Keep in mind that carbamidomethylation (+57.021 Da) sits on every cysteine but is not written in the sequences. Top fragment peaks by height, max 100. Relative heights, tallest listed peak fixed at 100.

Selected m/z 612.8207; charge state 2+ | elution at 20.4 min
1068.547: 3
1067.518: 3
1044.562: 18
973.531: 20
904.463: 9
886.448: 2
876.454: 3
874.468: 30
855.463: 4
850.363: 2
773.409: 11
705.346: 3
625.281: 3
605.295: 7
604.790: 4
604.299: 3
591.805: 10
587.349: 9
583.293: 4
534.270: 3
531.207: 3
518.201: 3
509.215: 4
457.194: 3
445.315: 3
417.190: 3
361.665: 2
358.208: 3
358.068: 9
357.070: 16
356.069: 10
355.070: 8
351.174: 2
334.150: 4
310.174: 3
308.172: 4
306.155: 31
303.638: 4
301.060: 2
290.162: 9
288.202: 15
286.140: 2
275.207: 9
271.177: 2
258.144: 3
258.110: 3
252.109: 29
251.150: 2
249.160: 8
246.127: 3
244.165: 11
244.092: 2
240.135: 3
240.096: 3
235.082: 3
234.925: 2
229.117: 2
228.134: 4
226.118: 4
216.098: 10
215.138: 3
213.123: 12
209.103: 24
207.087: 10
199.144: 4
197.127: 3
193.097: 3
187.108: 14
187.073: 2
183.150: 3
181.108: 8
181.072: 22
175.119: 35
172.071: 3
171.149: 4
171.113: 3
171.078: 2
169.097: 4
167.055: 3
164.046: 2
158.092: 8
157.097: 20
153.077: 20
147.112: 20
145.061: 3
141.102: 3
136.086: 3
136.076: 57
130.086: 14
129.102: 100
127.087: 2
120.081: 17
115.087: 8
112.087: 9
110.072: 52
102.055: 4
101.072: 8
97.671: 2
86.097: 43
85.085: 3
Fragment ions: 175.119 = y1 | 288.202 = y2 | 587.349 = y5 | 773.409 = y7 | 874.468 = y8 | 973.531 = y9 | 1044.562 = y10 | 181.072 = b1 | 252.109 = b2 | 351.174 = b3 | 158.092 = y1-NH3 | 271.177 = y2-NH3 | 153.077 = a1 | 604.299 = precursor-NH3^2 | 240.096 = int GEA-H2O | 240.135 = int VTG-H2O | 258.110 = int GEA | 258.144 = int VTG | 86.097 = L/I immonium | 102.055 = E immonium | 110.072 = H immonium | 112.087 = R-NH3 immonium
Best match: [+43.0058]-HAVTGEAVELR (prob. 99%)
Formula: C51H85N17O18 | Error: +0.8 ppm | Share of listed intensity explained: 36% | Backbone bonds with an ion: 7 of 10 | Precursor neutral mass: 1223.627 Da | Order not fixed by the main ion series: G5-E6, A7-E9

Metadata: Organism(s): Homo sapiens. Sample details: material: lung tissue; clinical group: adjacent non-tumor lung; method: label-free LC-MS/MS, Q Exactive, basic reversed-phase fractionation; fraction: bRPLC fraction 01. The proteins had been digested by trypsin. Precursor fragmentation: HCD.